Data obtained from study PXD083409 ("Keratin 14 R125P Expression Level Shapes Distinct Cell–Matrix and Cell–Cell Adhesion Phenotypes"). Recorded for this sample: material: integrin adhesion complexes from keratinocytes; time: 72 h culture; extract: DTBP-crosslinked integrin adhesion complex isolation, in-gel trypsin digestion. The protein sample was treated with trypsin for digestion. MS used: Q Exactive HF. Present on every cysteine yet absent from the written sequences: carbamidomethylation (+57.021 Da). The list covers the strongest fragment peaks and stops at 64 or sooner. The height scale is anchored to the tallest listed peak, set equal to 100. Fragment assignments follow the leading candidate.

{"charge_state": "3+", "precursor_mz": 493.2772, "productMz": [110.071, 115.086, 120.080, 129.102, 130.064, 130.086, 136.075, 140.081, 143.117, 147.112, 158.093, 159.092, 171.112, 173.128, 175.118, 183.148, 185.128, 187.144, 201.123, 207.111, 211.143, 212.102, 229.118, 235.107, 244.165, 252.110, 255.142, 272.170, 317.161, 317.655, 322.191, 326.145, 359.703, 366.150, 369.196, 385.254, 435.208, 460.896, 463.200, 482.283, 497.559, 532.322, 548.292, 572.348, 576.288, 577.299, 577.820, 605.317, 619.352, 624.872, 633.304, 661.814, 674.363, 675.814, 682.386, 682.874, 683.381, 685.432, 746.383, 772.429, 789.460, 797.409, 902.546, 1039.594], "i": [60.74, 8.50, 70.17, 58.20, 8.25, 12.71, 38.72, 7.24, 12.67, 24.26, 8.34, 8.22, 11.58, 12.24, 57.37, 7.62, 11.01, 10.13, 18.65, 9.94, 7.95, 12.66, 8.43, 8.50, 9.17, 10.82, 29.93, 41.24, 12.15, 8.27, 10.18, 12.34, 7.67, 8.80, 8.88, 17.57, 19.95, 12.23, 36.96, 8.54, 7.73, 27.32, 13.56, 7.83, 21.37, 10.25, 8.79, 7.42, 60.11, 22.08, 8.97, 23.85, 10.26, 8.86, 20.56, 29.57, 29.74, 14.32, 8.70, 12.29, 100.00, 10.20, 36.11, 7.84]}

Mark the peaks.
ion	m/z
imm. H	110.071
imm. F	120.080
internal-IG-CO	143.117
y1-NH3	158.093
internal-IG	171.112
internal-IS-CO	173.128
y1	175.118
a2	183.148
internal-IS	201.123
internal-SF-CO	207.111
b2	211.143
internal-PN	212.102
internal-SF	235.107
internal-NH	252.110
y2-NH3	255.142
y2	272.170
internal-PNN	326.145
internal-NNH	366.150
y3	385.254
internal-PNNH	463.200
y4	532.322
a5	548.292
b5	576.288
y5	619.352
internal-PNNHIG	633.304
y12-NH3²⁺	674.363
y12²⁺	682.874
y12²⁺ isotope	683.381
b7	746.383
y7-NH3	772.429
y7	789.460
y8	902.546
y9	1039.594

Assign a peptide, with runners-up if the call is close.
LPNNHIGISFIPR (fairly confident)

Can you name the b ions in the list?
b2, b5 and b7.

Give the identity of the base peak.
Ion: y7. m/z: 789.460. Corresponds to the last 7 residues (GISFIPR), charge 1+.